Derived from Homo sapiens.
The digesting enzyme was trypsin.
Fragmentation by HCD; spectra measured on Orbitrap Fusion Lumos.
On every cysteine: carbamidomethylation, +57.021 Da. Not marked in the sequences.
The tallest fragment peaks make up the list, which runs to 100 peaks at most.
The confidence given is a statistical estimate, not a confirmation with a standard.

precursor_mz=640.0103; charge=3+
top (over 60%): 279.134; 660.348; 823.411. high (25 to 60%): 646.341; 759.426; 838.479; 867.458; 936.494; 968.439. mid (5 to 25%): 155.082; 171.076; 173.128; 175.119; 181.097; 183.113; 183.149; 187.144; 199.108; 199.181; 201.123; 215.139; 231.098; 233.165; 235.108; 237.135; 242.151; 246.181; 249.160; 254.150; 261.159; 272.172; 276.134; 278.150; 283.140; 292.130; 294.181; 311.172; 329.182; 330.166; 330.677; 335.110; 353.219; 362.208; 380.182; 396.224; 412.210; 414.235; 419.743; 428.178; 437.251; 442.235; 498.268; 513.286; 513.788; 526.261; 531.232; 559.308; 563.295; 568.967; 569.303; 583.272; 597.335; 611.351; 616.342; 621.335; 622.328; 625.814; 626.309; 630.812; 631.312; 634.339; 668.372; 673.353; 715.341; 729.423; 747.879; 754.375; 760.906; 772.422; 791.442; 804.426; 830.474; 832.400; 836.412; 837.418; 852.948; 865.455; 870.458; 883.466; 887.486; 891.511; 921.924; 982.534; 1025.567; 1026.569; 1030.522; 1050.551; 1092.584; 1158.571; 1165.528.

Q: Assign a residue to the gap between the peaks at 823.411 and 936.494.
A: The distance between the peaks is 113.083, which fits the residue mass of leucine or isoleucine (L/I), 113.084.

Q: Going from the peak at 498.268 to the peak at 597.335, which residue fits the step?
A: Observed difference: 99.067. Matching residue: valine (V). Residue mass: 99.068.

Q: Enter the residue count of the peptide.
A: 20 residues.

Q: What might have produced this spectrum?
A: VGAGAAAVASAGVIYPYQPR
Certainty: high

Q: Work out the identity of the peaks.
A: 175.119: y1+; 242.151: AAV internal; 272.172: y2+; 329.182: AVAS internal; 330.677: y5++; 412.210: y6++; 498.268: b7+; 563.295: y4+; 597.335: b8+; 634.339: prec-NH3+++; 660.348: y5+; 668.372: b9+; 823.411: y6+; 865.455: b12-H2O+; 883.466: b12+; 936.494: y7+; 982.534: b13+; 1092.584: y9+